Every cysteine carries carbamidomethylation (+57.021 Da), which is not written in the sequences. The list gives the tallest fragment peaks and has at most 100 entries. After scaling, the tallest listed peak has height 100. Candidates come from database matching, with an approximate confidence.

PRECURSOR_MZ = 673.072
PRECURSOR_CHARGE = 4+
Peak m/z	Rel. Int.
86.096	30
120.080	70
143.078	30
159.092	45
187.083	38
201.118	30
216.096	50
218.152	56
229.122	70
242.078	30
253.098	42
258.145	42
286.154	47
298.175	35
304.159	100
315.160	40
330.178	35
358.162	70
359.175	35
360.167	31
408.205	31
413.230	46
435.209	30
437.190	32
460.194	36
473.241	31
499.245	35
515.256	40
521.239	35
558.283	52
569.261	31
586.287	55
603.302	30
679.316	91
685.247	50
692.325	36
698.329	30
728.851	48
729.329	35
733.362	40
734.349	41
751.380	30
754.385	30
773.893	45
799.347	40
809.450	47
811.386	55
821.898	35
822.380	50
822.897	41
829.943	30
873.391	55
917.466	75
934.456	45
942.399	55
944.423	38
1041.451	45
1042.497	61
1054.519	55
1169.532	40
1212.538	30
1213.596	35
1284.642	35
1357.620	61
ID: AALDSGAFQSVWVSTDHDEIENVAK, 0.90
PTMs: none; Elemental formula: C117H177N31O42; Calculated mass: 2688.2667 Da; Protein: N-acylneuraminate cytidylyltransferase (CMAS, Q8NFW8); Protein's organism: Homo sapiens; Precursor neutral mass: 2688.259 Da; Stretches of unproven order: A1-G6, Q9-V11, S14-T15, E19-V23, A24-K25
What each peak is: 86.096 is imm(L/I); 120.080 is imm(F); 159.092 is imm(W); 218.152 is y(2); 358.162 is int(DEI); 515.256 is b(6); 586.287 is b(7); 679.316 is y(12)++; 728.851 is y(13)++; 733.362 is b(8); 821.898 is y(14)++; 917.466 is y(8); 944.423 is b(18)++; 1054.519 is y(9); 1169.532 is y(10); 1357.620 is y(12)

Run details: Organism of origin: Homo sapiens. Sample details: material: induced pluripotent stem cells; strain: 32R1-P32. Digestion protease: trypsin. Mass spectrometer used: TripleTOF 5600.